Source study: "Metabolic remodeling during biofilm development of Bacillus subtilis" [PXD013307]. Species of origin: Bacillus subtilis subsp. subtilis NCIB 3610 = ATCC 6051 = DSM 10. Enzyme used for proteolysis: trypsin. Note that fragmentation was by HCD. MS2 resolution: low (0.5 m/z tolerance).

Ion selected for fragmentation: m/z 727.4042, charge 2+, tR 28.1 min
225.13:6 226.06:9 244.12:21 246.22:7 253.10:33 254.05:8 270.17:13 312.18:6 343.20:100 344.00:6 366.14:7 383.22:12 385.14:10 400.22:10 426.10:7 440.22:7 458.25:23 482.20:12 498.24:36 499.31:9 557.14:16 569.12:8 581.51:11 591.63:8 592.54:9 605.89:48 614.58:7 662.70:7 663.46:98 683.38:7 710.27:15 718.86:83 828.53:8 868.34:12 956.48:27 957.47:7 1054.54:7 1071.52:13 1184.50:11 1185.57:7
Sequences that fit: {"LRLDANQGWRPK": "99%"}
Modifications: none
Precursor error: -0.8 ppm
Share of listed intensity explained: 39%
Bond coverage: 6 of 11
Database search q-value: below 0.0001
Protein match: L-Ala-D/L-Glu epimerase (ykfB, O34508)
Residues: 188-199
Peak labels: y2-H2O = 226.06; y2 = 244.12; b2-NH3 = 253.10; b2 = 270.17; b3-NH3 = 366.14; b3 = 383.22; y3 = 400.22; b4 = 498.24; b4 13C = 499.31; b10++ = 605.89; b6 = 683.38; b8 or y7-NH3 = 868.34; y8 = 956.48; y8 13C = 957.47; b9 = 1054.54; y9 = 1071.52; y10 = 1184.50; y10 13C = 1185.57